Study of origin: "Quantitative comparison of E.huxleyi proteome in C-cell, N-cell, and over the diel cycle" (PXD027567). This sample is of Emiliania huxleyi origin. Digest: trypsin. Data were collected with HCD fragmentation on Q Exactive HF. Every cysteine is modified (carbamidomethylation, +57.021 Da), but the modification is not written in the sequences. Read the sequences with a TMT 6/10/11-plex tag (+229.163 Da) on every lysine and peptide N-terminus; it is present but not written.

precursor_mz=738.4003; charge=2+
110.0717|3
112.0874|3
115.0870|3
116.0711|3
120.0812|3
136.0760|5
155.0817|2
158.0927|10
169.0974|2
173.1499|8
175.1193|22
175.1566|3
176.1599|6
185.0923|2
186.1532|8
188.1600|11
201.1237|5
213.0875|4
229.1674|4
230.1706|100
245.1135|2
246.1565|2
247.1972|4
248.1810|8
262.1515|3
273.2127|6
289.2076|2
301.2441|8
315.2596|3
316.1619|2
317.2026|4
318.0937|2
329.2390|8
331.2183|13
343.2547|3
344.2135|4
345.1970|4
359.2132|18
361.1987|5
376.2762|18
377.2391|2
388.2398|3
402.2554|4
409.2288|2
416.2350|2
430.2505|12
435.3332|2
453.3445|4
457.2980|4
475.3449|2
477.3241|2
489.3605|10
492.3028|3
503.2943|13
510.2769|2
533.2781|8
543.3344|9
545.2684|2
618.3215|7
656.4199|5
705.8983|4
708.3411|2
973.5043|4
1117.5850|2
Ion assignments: 175.1193 -> y1 +R | 246.1565 -> y2 +A | 503.2943 -> y5 +AVS | 618.3215 -> y6 +D | 1117.5850 -> y11 | 359.2132 -> b1 +E | 430.2505 -> b2 +A | 543.3344 -> b3 +L | 656.4199 -> b4 +L | 973.5043 -> b7 +SDD | 158.0927 -> y1-NH3 | 316.1619 -> y3-NH3 | 331.2183 -> a1 | 402.2554 -> a2 | 318.0937 -> int SDD | 112.0874 -> imm R-NH3 | 230.1706 -> cleaved tag
Potential peptides:
#1 EALLSDDAVSAR (prob. 0.99)
Mods: only the fixed ones
Theoretical neutral mass: 1474.7830 Da
Precursor mass error: +2.0 ppm
Intensity explained: 52%
Backbone bonds with an ion: 8 of 11
Neutral mass: 1474.786 Da
Residues whose order the peaks leave open: S5-D6, A8-S10